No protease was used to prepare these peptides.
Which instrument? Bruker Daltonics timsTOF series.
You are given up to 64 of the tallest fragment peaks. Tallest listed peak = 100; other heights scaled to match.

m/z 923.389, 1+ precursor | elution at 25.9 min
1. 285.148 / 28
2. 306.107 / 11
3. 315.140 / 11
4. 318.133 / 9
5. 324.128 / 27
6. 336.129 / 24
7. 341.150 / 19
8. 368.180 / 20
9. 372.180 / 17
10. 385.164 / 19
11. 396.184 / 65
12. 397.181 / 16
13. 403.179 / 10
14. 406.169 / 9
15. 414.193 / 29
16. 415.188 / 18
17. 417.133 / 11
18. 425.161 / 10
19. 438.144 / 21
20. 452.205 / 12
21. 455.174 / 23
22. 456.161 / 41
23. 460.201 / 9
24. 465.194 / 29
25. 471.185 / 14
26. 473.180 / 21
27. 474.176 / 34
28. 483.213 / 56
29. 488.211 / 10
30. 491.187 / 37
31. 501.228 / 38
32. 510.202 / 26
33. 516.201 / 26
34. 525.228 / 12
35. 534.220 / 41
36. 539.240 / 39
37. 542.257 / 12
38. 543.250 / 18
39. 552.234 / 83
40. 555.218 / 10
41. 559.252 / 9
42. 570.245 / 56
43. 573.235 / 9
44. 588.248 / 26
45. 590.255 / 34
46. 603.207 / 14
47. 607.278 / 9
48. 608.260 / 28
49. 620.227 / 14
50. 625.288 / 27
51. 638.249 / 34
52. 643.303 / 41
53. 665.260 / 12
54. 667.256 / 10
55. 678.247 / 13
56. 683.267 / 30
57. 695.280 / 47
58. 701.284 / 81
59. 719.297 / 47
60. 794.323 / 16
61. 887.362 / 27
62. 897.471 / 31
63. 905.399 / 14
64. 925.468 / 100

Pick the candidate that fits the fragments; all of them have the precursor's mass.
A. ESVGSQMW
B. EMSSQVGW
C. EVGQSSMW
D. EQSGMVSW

C, that is, EVGQSSMW.

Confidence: 0.99
Ions assigned: 285.148 VGQ internal, 306.107 SSM internal, 336.129 y2, 372.180 VGQS internal, 396.184 b4-18, 397.181 b4-17, 414.193 b4, 483.213 b5-18, 501.228 b5, 510.202 y4, 570.245 b6-18, 588.248 b6, 620.227 y5-18, 638.249 y5, 678.247 y6-17, 695.280 y6, 701.284 b7-18, 719.297 b7, 794.323 y7, 905.399 parent-18